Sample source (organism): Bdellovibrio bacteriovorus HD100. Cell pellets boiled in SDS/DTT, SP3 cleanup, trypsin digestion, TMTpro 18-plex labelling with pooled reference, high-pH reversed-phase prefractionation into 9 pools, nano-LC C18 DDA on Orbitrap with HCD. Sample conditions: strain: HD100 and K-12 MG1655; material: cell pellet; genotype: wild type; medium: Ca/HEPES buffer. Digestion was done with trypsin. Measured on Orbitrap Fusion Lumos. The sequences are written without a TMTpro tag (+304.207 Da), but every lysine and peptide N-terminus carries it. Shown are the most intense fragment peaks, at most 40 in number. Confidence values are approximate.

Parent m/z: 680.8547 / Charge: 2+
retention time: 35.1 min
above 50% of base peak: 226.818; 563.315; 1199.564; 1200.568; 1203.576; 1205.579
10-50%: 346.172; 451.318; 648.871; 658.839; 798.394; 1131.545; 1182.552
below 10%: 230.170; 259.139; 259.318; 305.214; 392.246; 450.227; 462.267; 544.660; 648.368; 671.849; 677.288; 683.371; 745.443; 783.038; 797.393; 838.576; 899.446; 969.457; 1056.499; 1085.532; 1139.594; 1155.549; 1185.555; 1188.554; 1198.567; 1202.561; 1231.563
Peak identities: 462.267 y4; 563.315 y5 +T; 969.457 y8 +YQD; 392.246 b1 +S; 683.371 b3 +YQ; 798.394 b4 +D; 899.446 b5 +T; 1085.532 b7 +VS; 259.139 y2-NH3; 346.172 y3-NH3; 671.849 prec-H2O(2+); 305.214 intact tag
Candidate peptides:
1. SYQDTVSTR: 0.99
Mods: only the fixed ones | Chemical formula: C51[13C]7H94N14[15N]2O21 | Error: -0.5 ppm | Bond coverage: 5 of 8 | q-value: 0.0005 | Source protein: histidine kinase (Bd3750, Q6MH15) | Species: Bdellovibrio bacteriovorus | Observed mass: 1359.695 Da